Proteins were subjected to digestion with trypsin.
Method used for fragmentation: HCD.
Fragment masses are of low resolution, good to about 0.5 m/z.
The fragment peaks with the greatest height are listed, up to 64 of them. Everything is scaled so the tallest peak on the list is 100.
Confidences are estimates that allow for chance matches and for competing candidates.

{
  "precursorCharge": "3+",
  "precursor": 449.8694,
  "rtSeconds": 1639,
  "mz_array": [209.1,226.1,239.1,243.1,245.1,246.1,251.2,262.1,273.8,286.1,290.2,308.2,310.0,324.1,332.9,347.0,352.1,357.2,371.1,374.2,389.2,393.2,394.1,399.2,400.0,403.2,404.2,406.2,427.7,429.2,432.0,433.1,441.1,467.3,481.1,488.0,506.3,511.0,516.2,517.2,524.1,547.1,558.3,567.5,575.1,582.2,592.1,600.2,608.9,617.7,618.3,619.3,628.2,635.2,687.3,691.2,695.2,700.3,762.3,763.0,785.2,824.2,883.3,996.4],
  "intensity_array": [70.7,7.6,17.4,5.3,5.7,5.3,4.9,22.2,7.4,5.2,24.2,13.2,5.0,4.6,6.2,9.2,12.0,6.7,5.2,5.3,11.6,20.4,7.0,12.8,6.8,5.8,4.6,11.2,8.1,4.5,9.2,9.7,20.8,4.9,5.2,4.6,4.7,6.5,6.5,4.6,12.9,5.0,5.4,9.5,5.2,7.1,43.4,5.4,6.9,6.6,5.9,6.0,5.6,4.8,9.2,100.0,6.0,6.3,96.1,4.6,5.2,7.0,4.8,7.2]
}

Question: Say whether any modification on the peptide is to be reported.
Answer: No, nothing to report.

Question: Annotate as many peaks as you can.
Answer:
262.1 y2+ +DK
393.2 y3+ +M
524.1 y4+ +M
883.3 y7+ +DDE
996.4 y8+ +L
567.5 y9++ +H
352.1 b3+ +ITH
245.1 y2-NH3+
506.3 y4-H2O+
635.2 y5-H2O+
433.1 y7-H2O++
592.1 b10-H2O++
324.1 a3+
394.1 y3+ isotope

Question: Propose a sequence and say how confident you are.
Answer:
- ITHLDDEMMDK - near certain, 99%

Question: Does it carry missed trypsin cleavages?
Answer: The peptide contains none.

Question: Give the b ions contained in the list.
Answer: b3.

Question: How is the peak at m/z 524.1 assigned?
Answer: m/z 524.1 is y4+: the last 4 residues (MMDK), charge 1+.

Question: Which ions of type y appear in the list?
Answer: y2, y3, y4, y7, y8 and y9.